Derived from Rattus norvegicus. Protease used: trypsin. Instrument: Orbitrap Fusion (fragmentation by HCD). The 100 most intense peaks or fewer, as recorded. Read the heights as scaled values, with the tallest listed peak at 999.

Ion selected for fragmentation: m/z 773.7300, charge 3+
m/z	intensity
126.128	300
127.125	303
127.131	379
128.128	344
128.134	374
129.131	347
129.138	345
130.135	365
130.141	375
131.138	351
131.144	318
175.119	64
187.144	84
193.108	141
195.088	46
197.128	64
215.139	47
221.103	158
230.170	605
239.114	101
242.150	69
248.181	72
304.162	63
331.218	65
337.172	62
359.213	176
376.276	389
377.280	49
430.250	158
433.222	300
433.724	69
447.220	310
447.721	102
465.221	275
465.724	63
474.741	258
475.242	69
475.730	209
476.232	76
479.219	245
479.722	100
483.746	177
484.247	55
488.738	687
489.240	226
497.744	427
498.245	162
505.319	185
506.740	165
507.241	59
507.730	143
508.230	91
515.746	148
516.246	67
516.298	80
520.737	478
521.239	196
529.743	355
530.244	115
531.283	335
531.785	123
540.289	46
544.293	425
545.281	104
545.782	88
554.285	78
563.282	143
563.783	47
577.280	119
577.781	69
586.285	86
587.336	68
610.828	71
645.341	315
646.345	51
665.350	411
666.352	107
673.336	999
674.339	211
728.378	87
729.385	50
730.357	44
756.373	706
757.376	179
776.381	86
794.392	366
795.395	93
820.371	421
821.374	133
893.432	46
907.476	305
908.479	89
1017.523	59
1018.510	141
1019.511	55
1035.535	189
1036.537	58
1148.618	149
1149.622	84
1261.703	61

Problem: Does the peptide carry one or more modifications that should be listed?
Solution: Yes, it has a TMT 6/10/11-plex tag on the N-terminus, oxidation on M5, carbamidomethylation on C13 and a TMT 6/10/11-plex tag on K15.

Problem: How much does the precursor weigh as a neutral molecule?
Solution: 2318.168 Da, i.e. (m/z − 1.00728) × 3.

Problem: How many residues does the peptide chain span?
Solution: The peptide is 15 residues long.

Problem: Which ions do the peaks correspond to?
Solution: y1 +K(+229.16) at 376.28; y2 +E at 505.32; y3 +C(+57.02) at 665.35; y4 +E at 794.39; y5 +L at 907.48; y6 +Q at 1035.54; y7 +L at 1148.62; y8 +L at 1261.70; b1 +(+229.16)-E at 359.21; b2 +A at 430.25; b3 +N at 544.29; b4 +E at 673.34; b5 +M(+15.99) at 820.37; b6²⁺ +H at 479.22; b7²⁺ +T at 529.74; b8²⁺ +L at 586.29; y4-H2O at 776.38; y6-H2O at 1017.52; y6-NH3 at 1018.51; b5-CH4SO at 756.37; b6-CH4SO at 893.43; b7-H2O²⁺ at 520.74; b8-H2O²⁺ at 577.28; a1 at 331.22; a3 at 516.30; a4 at 645.34; int. TL-CO at 187.14; int. TL-H2O at 197.13; int. TL at 215.14; int. HT-H2O at 221.10; int. HT at 239.11; int. LQ at 242.15; whole tag at 230.17; reporter at 126.13; reporter at 127.13; reporter at 127.13; reporter at 128.13; reporter at 128.13; reporter at 129.13; reporter at 129.14; reporter at 130.14; reporter at 130.14; reporter at 131.14; reporter at 131.14; y1 M+1 at 377.28; b6²⁺ M+1 at 479.72; b7-H2O²⁺ M+1 at 521.24; b7²⁺ M+1 at 530.24; b8-H2O²⁺ M+1 at 577.78; a4 M+1 at 646.35; y3 M+1 at 666.35; b4 M+1 at 674.34; b5-CH4SO M+1 at 757.38; y4 M+1 at 795.40; b5 M+1 at 821.37; y5 M+1 at 908.48; y6-NH3 M+1 at 1019.51; y6 M+1 at 1036.54; y7 M+1 at 1149.62

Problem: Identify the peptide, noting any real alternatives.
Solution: (+229.16)-EANEM(+15.99)HTLLQLEC(+57.02)EK(+229.16) 99%